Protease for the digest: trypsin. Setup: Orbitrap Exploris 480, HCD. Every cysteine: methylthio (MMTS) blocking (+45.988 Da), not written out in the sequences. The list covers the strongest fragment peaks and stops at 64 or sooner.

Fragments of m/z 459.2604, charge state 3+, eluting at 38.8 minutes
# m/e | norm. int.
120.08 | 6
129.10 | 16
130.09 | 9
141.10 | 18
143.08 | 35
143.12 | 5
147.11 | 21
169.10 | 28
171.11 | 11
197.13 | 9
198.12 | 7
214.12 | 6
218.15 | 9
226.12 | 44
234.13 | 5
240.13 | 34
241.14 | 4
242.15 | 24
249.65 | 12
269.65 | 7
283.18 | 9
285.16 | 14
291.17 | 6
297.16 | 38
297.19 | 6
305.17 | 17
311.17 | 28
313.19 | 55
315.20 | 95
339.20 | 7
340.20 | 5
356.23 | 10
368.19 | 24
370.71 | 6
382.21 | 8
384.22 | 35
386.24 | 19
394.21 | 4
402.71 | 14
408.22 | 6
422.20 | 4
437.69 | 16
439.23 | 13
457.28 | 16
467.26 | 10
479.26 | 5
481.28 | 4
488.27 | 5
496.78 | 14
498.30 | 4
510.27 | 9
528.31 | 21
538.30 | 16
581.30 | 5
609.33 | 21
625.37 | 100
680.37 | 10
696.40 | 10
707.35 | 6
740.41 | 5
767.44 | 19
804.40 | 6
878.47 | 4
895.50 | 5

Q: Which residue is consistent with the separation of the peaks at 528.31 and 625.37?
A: Delta = 97.06; match: proline (P) (residue mass 97.05).

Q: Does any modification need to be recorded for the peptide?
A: Nope.

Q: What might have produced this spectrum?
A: AAVAAPQAAPAAAPAK
Confidence in the match: 99%

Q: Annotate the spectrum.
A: y7 = 625.37; y3 = 315.20; b4 = 313.19; internal PQ = 226.12; internal APQ = 297.16; b2 = 143.08; b5 = 384.22; internal AAP = 240.13; internal AAPA = 311.17; internal AP = 169.10; b3 = 242.15; internal AAPQ = 368.19; y6 = 528.31; y1 = 147.11; b7 = 609.33; y4 = 386.24; y9 = 767.44; internal AP-28 = 141.10; y5 = 457.28; y1-18 = 129.10; y11(2+) = 496.78; internal AV = 171.11; y8 = 696.40; b8 = 680.37; a5 = 356.23; y1-17 = 130.09; y2 = 218.15; internal PQ-28 = 198.12; internal VAAP = 339.20; internal AAA = 214.12; internal PAAAP = 408.22; internal AV-28 = 143.12; y10 = 895.50; internal PAAAPA = 479.26; y11-17(2+) = 488.27; y10-17 = 878.47; b6 = 481.28

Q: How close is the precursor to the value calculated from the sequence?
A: That is an error of -1.9 ppm, since the calculated m/z is 459.2613.